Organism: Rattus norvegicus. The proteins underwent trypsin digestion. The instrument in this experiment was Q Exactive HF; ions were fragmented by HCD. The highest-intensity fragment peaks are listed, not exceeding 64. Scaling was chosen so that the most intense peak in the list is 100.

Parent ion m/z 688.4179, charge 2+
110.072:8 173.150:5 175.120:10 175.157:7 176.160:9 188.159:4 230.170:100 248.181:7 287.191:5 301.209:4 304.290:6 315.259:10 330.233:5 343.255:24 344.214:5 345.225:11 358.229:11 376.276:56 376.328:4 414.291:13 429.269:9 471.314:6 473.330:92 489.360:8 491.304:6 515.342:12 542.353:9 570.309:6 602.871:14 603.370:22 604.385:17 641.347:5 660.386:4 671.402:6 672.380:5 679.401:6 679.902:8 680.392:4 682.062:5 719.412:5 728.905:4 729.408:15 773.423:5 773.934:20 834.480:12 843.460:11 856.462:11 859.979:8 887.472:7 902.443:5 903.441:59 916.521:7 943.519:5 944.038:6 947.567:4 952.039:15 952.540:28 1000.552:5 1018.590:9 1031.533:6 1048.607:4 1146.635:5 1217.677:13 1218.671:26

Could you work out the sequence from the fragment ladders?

Neutral mass 1374.821 Da (precursor m/z 688.4179, 2+).

Take water plus a proton (19.018) as the start and read the y series from the C-terminus:
y1 376.276: +357.258 = K(+229.16)
y2 489.360: +113.084 = L/I
y? 834.480: +345.120 = a gap, not read here
y? 947.567: +113.087 = L/I
y? 1018.590: +71.023 = A
From the last y ion to the whole peptide (MH+): 357.24 = Q with the terminal +229.16

For the b series, read from the N-terminus and start from a proton (1.007):
b1 358.229: +357.222 = Q with the terminal +229.16
b2 429.269: +71.040 = A
b3 542.353: +113.084 = L/I
b? 887.472: +345.119 = a gap, not read here
b? 1000.552: +113.080 = L/I
Delta mass, final b ion to full peptide (MH+ minus water): 357.27 = K(+229.16)

Reading, N- to C-terminus: (tmt)-QAL{345.119}LK(tmt) (unresolved stretches are given as masses). Mass does not tell L from I, so L stands for either.

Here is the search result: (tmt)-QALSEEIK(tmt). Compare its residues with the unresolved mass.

The gap of 345.119 is SEE, calculated 345.117.
The whole peptide comes to 1374.812 Da, against 1374.821 measured.

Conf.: 98%
Peak annotations:
intact tag	230.170
y1	376.276
y5	834.480
b1	358.229
b2	429.269
y7	1018.590
b3	542.353
parent-NH3^2	679.902
y2	489.360
b6	887.472
parent-H2O^2	679.401
b7	1000.552
a1	330.233
y6	947.567
Another precursor seems to contribute: (tmt)-LATPEDK(tmt)QDIDK(tmt)/3 at m/z 687.40, with b2 414.291, y2 491.304, b3 515.342, y3 604.385, y4 719.412, b6 856.462